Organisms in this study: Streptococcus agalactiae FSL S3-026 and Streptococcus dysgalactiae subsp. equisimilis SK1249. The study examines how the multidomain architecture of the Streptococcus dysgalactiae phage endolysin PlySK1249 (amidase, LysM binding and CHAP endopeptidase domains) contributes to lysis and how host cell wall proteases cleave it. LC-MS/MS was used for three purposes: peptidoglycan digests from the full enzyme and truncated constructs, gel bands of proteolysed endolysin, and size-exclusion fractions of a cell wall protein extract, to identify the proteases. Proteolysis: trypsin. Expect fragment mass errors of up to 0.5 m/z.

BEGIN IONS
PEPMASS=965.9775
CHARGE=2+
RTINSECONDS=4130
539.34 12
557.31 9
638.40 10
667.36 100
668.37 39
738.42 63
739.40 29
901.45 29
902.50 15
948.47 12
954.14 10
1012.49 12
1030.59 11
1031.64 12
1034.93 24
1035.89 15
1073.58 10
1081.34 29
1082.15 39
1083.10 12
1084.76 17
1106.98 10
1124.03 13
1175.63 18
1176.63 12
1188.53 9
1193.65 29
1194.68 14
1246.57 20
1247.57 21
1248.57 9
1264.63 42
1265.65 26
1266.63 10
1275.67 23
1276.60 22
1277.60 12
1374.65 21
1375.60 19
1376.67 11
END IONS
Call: ETVNIVSDTAYAPFEFK [0.90]
Chemical formula: C89H131N19O29 | Theoretical neutral mass: 1929.9360 Da | Cleavages seen: 7 of 16 | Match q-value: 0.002 | Termini: one end was not made by the enzyme | Residues the ladder does not order: E1-I5, T9-A10, P13-K17
Fragment matches:
539.34: b5-H2O+
557.31: b5+
638.40: b6-H2O+
667.36: y5+
668.37: y5+ isotope
738.42: y6+
739.40: y6+ isotope
901.45: y7+
902.50: y7+ isotope
1012.49: b10-H2O+
1030.59: b10+
1073.58: y9+
1175.63: b11-H2O+
1176.63: b11-H2O+ isotope
1188.53: y10+
1193.65: b11+
1194.68: b11+ isotope
1246.57: b12-H2O+
1247.57: b12-NH3+
1248.57: b12-NH3+ isotope
1264.63: b12+
1265.65: b12+ isotope
1275.67: y11+
1276.60: y11+ isotope
1374.65: y12+
1375.60: y12+ isotope